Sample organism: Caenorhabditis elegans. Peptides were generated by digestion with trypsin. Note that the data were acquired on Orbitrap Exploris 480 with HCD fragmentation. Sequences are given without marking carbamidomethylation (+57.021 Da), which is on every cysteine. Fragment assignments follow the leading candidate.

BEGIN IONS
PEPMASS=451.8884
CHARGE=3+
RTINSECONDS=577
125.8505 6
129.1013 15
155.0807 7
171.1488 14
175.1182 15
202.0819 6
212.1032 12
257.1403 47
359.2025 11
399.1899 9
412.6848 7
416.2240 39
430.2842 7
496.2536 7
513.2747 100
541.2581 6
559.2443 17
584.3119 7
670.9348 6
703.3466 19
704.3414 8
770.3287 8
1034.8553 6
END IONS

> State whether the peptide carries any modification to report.
None.

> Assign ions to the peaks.
155.0807 [internal PG]; 175.1182 [y1]; 202.0819 [b2]; 212.1032 [internal PN]; 257.1403 [y5^2+]; 359.2025 [y3]; 416.2240 [y4]; 496.2536 [y5-NH3]; 513.2747 [y5]; 559.2443 [b5]; 584.3119 [y6]

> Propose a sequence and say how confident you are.
SNKNDPNAPGPSR
Posterior probability: 99%
Lower-ranked matches: nothing close

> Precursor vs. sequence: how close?
Calculated m/z 451.8884 implies an error of +0.1 ppm.

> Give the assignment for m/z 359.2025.
Identity of m/z 359.2025: y3 - the last 3 residues (PSR), charge 1+.